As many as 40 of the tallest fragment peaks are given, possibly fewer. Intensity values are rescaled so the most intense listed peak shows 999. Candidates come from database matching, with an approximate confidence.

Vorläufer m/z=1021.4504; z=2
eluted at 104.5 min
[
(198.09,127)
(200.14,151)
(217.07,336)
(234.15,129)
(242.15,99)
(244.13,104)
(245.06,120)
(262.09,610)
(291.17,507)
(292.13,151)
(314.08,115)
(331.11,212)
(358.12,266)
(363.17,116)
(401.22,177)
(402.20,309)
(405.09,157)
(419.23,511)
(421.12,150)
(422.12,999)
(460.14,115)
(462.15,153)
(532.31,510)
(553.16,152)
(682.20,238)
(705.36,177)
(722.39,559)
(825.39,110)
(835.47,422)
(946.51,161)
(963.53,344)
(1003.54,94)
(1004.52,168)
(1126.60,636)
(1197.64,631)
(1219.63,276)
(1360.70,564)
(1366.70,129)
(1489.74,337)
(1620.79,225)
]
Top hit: M[Oxidation]NC[Carbamidomethyl]MEYAYQLW[Trp->Kynurenin]LQGSK
Confidence: fairly confident
Next best: none
Chemical formula: C88H132N22O28S3 | Theoretical neutral mass: 2040.8744 Da | Mass error: +5.8 ppm | Bond coverage: 13 of 15 | Residues whose order the peaks leave open: M1-N2, S15-K16
Fragment annotation: 422.12 = b3, 1126.60 = y9, 1197.64 = y10, 262.09 = b2, 1360.70 = y11, 722.39 = y6, 419.23 = y4, 532.31 = y5, 291.17 = y3, 835.47 = y7, 963.53 = y8, 1489.74 = y12, 402.20 = y4-NH3, 358.12 = b3-CH4SO, 682.20 = b5, 1620.79 = y13, 401.22 = y4-H2O, 705.36 = y6-NH3, 946.51 = y8-NH3, 405.09 = b3-NH3, 553.16 = b4, 292.13 = int. YQ, 421.12 = int. C[Carbamidomethyl]ME, 234.15 = y2, 198.09 = b2-CH4SO, 245.06 = b2-NH3, 363.17 = int. AYQ, 242.15 = int. QL

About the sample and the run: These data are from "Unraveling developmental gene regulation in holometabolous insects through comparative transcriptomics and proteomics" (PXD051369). Material from Bombyx mori was analysed. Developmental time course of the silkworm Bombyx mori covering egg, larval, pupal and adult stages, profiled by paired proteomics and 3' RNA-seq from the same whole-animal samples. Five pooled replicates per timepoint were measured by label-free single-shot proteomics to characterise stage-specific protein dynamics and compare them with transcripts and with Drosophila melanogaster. The sample: material: whole animal; time: egg, freshly laid (white); stage: egg. Protease used: trypsin. Instrument: Orbitrap Exploris 480 (fragmentation by HCD).